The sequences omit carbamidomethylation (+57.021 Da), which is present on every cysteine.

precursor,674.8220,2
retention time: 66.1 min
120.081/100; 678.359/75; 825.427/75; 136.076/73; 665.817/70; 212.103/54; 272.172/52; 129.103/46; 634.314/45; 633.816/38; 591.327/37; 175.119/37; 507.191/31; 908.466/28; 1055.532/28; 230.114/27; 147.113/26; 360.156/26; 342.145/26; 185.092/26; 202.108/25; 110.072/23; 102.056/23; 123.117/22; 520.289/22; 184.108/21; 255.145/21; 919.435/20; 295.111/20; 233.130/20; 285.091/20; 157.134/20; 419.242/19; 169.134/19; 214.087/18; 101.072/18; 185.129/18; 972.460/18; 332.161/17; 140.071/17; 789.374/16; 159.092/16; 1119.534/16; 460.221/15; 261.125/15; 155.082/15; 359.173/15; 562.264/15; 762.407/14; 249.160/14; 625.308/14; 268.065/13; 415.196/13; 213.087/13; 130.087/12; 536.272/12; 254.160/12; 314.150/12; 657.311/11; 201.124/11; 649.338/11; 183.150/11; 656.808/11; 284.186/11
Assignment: QTFM(ox)FSATFPR
P(correct): 99%
Modified residues: oxidation on M4
Chemical formula: C62H89N15O17S
Theoretical neutral mass: 1347.6282 Da
Error: +1.0 ppm
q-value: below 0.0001
Organism: Ectocarpus siliculosus
Neutral mass: 1347.629 Da
Order not shown by the fragments: Q1-T2
Marked peaks: 175.119 (y1), 272.172 (y2), 419.242 (y3), 520.289 (y4), 591.327 (y5), 678.359 (y6), 825.427 (y7), 972.460 (y8), 1119.534 (y9), 230.114 (b2), 254.160 (y2-18), 255.145 (y2-17), 908.466 (y8-64), 1055.532 (y9-64), 212.103 (b2-18), 213.087 (b2-17), 359.173 (b3-18), 360.156 (b3-17), 460.221 (b4-64), 507.191 (b4-17), 101.072 (a1), 665.817 (parent-18^2), 295.111 (FM(ox) internal), 120.081 (Imm-F)

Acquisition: The sample was sourced from Ectocarpus siliculosus. Recorded for this sample: strain: Ec32; material: histones from isolated nuclei; extract: acid-extracted histones, SDS-PAGE gel band, protease digest. The proteins had been digested by trypsin. Fragmentation by HCD; spectra measured on Q Exactive HF-X.